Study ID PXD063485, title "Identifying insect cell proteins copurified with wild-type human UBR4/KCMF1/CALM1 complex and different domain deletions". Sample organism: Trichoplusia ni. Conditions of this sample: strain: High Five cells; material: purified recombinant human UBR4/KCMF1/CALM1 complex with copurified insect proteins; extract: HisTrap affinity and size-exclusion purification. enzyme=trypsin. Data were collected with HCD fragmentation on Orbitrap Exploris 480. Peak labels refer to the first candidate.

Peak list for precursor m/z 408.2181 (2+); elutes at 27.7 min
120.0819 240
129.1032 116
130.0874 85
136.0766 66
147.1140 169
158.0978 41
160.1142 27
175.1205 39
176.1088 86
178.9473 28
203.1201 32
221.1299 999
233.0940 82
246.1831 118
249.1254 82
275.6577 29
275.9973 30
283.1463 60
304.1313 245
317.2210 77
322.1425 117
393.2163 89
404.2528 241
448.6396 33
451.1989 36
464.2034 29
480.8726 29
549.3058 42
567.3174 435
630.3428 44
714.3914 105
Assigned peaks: 147.1140 [y1]; 246.1831 [y2]; 317.2210 [y3]; 404.2528 [y4]; 567.3174 [y5]; 714.3914 [y6]; 249.1254 [b2]; 129.1032 [y1-H2O]; 130.0874 [y1-NH3]; 549.3058 [y5-H2O]; 221.1299 [a2]; 304.1313 [int(YSA-H2O)]; 322.1425 [int(YSA)]; 120.0819 [Imm-F]; 136.0766 [Imm-Y]
Call: TFYSAVK, 99%
Elemental formula: C39H58N8O11
Precursor error: -1.1 ppm
Share of listed intensity explained: 81%
Backbone bonds with an ion: 6 of 6
Protein match: (E3-independent) E2 ubiquitin-conjugating enzyme (LOC113508721, A0A7E5X590)
Organism: Trichoplusia ni
Stretches of unproven order: none